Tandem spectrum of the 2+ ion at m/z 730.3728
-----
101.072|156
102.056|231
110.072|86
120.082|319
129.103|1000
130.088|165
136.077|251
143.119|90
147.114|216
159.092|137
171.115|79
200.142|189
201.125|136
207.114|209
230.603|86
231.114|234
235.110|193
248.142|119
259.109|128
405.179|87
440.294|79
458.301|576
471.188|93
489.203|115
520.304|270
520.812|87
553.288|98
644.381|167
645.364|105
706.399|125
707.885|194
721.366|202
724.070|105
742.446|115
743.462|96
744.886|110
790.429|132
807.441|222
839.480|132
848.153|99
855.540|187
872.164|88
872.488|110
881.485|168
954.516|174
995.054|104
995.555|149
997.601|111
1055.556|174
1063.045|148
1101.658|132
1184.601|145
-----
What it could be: {"QFETFYWPTLK": "confident"}
Elemental formula: C73H98N14O18 | Precursor mass error: +8.7 ppm | Explained intensity: 54% | Precursor neutral mass: 1458.731 Da
Fragment assignments:
-----
101.072|156 a1
102.056|231 immonium E
110.072|86 ?
120.082|319 immonium F
129.103|1000 y1-H2O
130.088|165 y1-NH3
136.077|251 immonium Y
143.119|90 ?
147.114|216 y1
159.092|137 immonium W
171.115|79 ?
200.142|189 ?
201.125|136 ?
207.114|209 ?
230.603|86 ?
231.114|234 ?
235.110|193 ?
248.142|119 a2
259.109|128 b2-NH3
405.179|87 b3
440.294|79 y4-H2O
458.301|576 y4
471.188|93 ?
489.203|115 b4-NH3
520.304|270 ?
520.812|87 ?
553.288|98 ?
644.381|167 y5
645.364|105 ?
706.399|125 ?
707.885|194 ?
721.366|202 precursor-H2O++
724.070|105 ?
742.446|115 ?
743.462|96 ?
744.886|110 ?
790.429|132 y6-NH3
807.441|222 y6
839.480|132 ?
848.153|99 ?
855.540|187 ?
872.164|88 ?
872.488|110 ?
881.485|168 ?
954.516|174 y7
995.054|104 ?
995.555|149 ?
997.601|111 ?
1055.556|174 y8
1063.045|148 ?
1101.658|132 ?
1184.601|145 y9
-----

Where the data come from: Source organism: Acididesulfobacillus acetoxydans. The sample: strain: DSM 29876; material: cells; medium: anoxic basal medium with glycerol and yeast extract; time: mid-exponential phase; treatment: nitrate as electron acceptor (20 mM nitrate). Proteolytic enzyme: trypsin. The instrument in this experiment was Orbitrap Exploris 480; ions were fragmented by HCD.